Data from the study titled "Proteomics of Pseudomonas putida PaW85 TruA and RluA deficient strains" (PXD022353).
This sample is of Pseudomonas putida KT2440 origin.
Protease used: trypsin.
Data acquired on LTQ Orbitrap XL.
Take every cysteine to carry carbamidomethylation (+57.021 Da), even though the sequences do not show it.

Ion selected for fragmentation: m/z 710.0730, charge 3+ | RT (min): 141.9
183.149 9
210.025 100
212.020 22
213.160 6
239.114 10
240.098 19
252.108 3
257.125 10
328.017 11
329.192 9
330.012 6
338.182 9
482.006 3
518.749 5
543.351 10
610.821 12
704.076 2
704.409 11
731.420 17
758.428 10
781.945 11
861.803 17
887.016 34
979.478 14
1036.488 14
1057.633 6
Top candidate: QQVPITPVAHSIVSQPLSVK - 90%
Modified residues: none; Molecular formula: C96H162N26O28; Theoretical neutral mass: 2127.2052 Da; Precursor error: -3.8 ppm; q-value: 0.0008; Taxon: Pseudomonas putida
Explained peaks:
183.149 9 unknown
210.025 100 unknown
212.020 22 unknown
213.160 6 unknown
239.114 10 b2-18
240.098 19 b2-17
252.108 3 unknown
257.125 10 b2
328.017 11 unknown
329.192 9 unknown
330.012 6 unknown
338.182 9 b3-18
482.006 3 unknown
518.749 5 unknown
543.351 10 y5
610.821 12 unknown
704.076 2 prec-18(3+)
704.409 11 prec-17(3+)
731.420 17 y14(2+)
758.428 10 y7
781.945 11 y15(2+)
861.803 17 unknown
887.016 34 y17(2+)
979.478 14 unknown
1036.488 14 unknown
1057.633 6 y10